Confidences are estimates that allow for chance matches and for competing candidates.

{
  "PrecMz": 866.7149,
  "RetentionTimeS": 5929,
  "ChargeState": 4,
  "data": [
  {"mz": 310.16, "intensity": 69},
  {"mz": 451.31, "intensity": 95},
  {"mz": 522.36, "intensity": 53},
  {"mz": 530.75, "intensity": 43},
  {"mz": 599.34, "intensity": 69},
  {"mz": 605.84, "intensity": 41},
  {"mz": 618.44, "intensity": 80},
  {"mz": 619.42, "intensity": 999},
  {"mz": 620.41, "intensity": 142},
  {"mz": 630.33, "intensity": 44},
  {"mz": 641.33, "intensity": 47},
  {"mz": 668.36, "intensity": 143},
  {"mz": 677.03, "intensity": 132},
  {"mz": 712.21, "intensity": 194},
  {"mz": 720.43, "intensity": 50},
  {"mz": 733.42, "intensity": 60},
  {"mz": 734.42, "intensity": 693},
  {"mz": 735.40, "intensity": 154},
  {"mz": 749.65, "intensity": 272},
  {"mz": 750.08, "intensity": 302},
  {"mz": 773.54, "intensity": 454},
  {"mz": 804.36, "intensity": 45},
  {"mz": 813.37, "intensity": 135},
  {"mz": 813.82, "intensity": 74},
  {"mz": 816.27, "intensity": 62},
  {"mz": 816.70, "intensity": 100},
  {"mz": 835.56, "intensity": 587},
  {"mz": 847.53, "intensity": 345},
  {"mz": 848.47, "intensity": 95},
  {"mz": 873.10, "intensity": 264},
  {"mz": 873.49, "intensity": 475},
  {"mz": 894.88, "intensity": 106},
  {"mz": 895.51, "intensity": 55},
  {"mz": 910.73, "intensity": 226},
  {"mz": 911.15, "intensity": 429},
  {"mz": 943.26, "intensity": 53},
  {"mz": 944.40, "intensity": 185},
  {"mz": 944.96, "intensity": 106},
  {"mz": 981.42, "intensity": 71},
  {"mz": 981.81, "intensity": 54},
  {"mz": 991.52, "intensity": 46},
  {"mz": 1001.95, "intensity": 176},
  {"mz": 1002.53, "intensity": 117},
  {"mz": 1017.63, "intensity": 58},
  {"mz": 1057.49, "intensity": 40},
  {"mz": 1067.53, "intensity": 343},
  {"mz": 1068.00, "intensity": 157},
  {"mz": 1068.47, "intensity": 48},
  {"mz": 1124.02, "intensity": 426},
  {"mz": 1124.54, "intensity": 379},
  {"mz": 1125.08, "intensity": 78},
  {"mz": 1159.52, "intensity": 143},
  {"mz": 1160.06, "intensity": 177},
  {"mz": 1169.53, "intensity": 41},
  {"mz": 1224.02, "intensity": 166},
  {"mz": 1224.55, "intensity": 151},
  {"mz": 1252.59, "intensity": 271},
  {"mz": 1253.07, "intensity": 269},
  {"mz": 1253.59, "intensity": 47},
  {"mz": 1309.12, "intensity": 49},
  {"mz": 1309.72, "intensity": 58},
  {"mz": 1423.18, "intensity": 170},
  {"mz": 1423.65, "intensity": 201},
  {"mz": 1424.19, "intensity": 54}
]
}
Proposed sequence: [TMTpro]-NLTVGHGLNAASGEYVDMIAEGILDPAK[TMTpro]
Estimated confidence: firm, 99%
Theoretical neutral mass: 3462.8314 Da
Bonds covered: 18 of 27
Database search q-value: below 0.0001
Source protein: Chaperonin GroEL (groEL, A0A291QB28)
Residues: 468-495
Assigned peaks: 310.16 = y3++, 451.31 = y1, 522.36 = y2, 605.84 = b9++, 619.42 = y3, 620.41 = y3 isotope, 641.33 = b10++, 677.03 = b11++, 720.43 = b12++, 734.42 = y4, 735.40 = y4 isotope, 813.37 = b14++, 847.53 = y5, 848.47 = y5 isotope, 894.88 = b15++, 944.40 = b16++, 1001.95 = b17++, 1017.63 = y7, 1067.53 = b18++, 1124.02 = b19++, 1160.06 = b20++, 1224.02 = b21++, 1252.59 = b22++, 1309.12 = b23++, 1423.65 = b25++

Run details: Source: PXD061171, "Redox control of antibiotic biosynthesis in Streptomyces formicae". Sample from Streptomyces formicae. Sample details: material: whole-cell biomass; medium: SFM agar; time: 5 days growth. Digested with trypsin. Setup: Orbitrap Eclipse, CID. Fragment masses are of low resolution, good to about 0.5 m/z.